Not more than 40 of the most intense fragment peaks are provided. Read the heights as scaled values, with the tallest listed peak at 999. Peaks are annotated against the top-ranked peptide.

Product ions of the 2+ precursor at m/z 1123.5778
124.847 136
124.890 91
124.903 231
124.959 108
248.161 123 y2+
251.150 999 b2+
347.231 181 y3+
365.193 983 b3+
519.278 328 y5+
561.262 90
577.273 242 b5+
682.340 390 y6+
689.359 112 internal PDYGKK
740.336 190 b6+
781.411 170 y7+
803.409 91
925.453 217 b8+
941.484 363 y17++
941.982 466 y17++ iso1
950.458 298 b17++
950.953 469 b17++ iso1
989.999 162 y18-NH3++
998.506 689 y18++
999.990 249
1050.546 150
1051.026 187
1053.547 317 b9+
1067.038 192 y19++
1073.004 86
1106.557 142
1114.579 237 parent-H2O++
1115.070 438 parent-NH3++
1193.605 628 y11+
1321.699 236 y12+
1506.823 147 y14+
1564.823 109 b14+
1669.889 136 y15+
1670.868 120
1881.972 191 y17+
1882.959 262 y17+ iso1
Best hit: LHNPDYGKKPSEVVYGDVTK
Reliability: 0.99
Molecular formula: C101H156N26O32; Calculated mass: 2245.1379 Da; Precursor error: +1.4 ppm; Matched intensity: 85%; Backbone bonds with an ion: 12 of 19; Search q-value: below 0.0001; From protein: DNA-directed RNA polymerase subunit beta' (rpoC, B2UQY1); Position in protein: 561-580; Precursor neutral mass: 2245.141 Da; Order taken from the database: P4-D5, G7-K8, P10-V13, G16-D17, T19-K20

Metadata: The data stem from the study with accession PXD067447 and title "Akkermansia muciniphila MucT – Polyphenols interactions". Species sampled: Akkermansia muciniphila ATCC BAA-835. Conditions of this sample: strain: MucT (ATCC BAA-835); material: cells; medium: basal medium; treatment: vehicle control; time: 21 h. The protease used was trypsin. Instrument: Orbitrap Exploris 480; fragmentation: HCD.